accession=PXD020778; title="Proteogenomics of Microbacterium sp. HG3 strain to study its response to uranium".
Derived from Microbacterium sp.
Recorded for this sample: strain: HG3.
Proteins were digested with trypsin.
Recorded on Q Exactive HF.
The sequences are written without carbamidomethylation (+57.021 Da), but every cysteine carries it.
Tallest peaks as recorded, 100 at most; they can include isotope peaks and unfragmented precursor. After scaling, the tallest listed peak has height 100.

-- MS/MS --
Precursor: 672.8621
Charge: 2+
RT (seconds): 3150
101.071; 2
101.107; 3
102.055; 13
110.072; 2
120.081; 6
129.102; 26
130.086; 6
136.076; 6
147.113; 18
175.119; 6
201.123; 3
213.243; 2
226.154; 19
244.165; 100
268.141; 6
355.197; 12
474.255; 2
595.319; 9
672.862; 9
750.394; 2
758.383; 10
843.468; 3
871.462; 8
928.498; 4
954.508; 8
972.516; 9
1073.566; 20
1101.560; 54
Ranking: {"[Gln->pyro-Glu]-QRVVEYITEPK": 0.99}
Molecular formula: C61H97N15O19
Theoretical neutral mass: 1343.7085 Da
Intensity explained: 93%
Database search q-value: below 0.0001
Order taken from the database: Q1-R2, V3-E5
Fragment annotation: 101.07 immonium Q, 101.11 immonium K, 102.06 immonium E, 129.10 y1-H2O, 130.09 y1-NH3, 136.08 immonium Y, 147.11 y1, 226.15 y2-H2O, 244.17 y2, 268.14 b2, 355.20 y3-H2O, 474.26 y4, 595.32 b5, 672.86 prec 2+, 758.38 b6, 843.47 a7, 871.46 b7, 954.51 b8-H2O, 972.52 b8, 1073.57 a9, 1101.56 b9